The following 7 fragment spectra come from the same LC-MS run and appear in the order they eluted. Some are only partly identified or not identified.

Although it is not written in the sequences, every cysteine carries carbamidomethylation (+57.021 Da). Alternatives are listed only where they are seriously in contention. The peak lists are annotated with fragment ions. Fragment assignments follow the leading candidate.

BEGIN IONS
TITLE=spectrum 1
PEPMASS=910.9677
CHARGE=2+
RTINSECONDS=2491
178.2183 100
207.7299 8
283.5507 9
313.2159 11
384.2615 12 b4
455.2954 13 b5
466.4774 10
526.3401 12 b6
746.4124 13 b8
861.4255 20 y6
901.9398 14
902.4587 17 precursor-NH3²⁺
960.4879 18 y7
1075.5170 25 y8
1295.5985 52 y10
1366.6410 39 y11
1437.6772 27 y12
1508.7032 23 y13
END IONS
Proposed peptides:
1. KALAAAGYDVEK(gg)NNSR	90%
Formula: C76H125N25O27; Calculated monoisotopic mass: 1819.9177 Da; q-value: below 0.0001

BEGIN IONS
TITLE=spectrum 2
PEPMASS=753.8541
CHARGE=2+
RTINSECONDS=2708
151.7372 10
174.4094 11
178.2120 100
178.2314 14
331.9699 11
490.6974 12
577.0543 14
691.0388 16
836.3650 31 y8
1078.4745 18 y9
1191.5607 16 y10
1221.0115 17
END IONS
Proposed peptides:
1. EWLK(gg)DTCGANAK	85%
Formula: C63H99N19O22S; Calculated monoisotopic mass: 1505.6933 Da; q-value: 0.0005

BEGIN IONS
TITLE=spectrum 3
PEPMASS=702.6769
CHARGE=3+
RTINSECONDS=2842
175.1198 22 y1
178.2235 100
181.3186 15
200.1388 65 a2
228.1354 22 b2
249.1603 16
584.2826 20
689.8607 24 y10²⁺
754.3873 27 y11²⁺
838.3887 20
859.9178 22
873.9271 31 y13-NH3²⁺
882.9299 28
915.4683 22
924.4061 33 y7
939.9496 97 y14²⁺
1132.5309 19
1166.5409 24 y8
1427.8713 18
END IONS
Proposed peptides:
1. NLDQQELVK(gg)HCVESHR	90%
Formula: C86H140N30O30S; Calculated monoisotopic mass: 2105.0072 Da; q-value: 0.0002

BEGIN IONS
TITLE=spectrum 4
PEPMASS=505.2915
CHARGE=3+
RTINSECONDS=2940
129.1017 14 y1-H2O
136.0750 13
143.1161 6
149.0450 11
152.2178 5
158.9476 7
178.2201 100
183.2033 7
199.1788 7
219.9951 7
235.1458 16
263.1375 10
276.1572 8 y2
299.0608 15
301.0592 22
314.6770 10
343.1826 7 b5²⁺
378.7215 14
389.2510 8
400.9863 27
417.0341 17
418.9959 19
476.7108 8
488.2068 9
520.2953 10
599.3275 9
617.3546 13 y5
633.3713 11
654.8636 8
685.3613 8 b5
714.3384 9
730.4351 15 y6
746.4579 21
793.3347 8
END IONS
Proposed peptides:
1. K(gg)AKQDVIEVIEK	55%
2. KAK(gg)QDVIEVIEK	35%
The site of the modification is ambiguous.

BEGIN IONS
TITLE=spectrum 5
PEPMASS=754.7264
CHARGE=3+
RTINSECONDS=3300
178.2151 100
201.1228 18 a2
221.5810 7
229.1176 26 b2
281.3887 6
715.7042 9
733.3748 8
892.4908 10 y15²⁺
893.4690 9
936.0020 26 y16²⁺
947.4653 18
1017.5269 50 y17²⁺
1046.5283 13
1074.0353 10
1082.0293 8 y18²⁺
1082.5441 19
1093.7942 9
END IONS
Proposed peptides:
1. VEYSEEELKTHISK(gg)GTLGK	25%
2. VEYSEEELK(gg)THISKGTLGK	25%
3. VEYSEEELKTHISKGTLGK(gg)	10%
The site of the modification is ambiguous.

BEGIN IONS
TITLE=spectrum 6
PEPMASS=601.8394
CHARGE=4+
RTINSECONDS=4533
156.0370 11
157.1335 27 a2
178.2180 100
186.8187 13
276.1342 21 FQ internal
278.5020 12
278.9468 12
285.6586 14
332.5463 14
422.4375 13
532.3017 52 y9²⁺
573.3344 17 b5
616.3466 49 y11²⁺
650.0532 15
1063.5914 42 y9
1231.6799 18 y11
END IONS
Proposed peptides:
1. AIFQLK(gg)SGTLPAPENIHNIVK	60%

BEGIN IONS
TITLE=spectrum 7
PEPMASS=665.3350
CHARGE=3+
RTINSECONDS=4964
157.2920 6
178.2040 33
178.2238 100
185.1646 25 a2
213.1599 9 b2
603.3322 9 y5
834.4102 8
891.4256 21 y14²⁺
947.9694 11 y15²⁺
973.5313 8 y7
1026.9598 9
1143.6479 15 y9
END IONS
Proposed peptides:
1. VLDSFCEGLK(gg)QLDDLK	90%
Formula: C86H140N22O30S; Calculated monoisotopic mass: 1992.9826 Da; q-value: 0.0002

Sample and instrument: Sample origin: Homo sapiens. Sample conditions: strain: HEK293T; material: cells; extract: K-ε-GG ubiquitin remnant peptide enrichment. The protease used was trypsin. Instrument used: Orbitrap Fusion Lumos. Fragmentation used: HCD.